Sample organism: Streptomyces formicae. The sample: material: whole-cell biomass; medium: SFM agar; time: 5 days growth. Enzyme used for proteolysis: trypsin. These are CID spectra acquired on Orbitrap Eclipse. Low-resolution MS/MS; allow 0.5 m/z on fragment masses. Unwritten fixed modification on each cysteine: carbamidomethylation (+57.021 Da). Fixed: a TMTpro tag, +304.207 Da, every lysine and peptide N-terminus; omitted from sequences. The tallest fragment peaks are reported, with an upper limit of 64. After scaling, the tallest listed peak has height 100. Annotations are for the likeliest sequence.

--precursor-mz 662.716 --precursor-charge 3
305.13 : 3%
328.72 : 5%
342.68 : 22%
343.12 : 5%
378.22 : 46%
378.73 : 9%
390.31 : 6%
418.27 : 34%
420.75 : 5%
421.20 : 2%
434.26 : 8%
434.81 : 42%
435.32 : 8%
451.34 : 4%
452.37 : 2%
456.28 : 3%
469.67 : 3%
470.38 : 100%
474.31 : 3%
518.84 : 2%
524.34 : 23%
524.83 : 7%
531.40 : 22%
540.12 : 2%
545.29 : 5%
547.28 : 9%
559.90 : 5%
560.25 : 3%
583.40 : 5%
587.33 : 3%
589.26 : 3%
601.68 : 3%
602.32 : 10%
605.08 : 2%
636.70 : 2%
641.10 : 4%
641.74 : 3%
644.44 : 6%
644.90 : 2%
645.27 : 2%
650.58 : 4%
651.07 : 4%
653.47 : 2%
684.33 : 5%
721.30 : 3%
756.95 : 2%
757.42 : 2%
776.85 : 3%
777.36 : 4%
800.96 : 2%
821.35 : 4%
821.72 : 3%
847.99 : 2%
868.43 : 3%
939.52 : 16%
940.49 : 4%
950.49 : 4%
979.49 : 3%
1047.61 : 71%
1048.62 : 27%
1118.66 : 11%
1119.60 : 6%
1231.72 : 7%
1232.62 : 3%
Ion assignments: 342.68: b3++; 378.22: b4++; 434.26: b1; 434.81: b5++; 456.28: y4-H2O; 470.38: b6++; 474.31: y4; 524.34: y9++; 545.29: y5; 547.28: b2; 559.90: y10++; 583.40: b8++; 684.33: b3; 756.95: b11++; 868.43: b5; 939.52: b6; 940.49: b6 isotope; 950.49: y8; 1047.61: y9; 1048.62: y9 isotope; 1118.66: y10; 1119.60: y10 isotope; 1231.72: y11; 1232.62: y11 isotope
Plausible peptides:
#1 ELHALAPEYIASLVR (confident, 99%)
Modified residues: only the fixed ones
Molecular formula: C85[13C]7H149N21[15N]2O25
Monoisotopic mass: 1985.1271 Da
Intensity explained: 68%
Bond coverage: 10 of 14
Source protein: B12-binding domain-containing protein (KY5_0358, A0A291Q1K8)
Location: 109-123
Taxon: Streptomyces formicae
Precursor neutral mass: 1985.126 Da
Stretches of unproven order: Y9-I10, S12-R15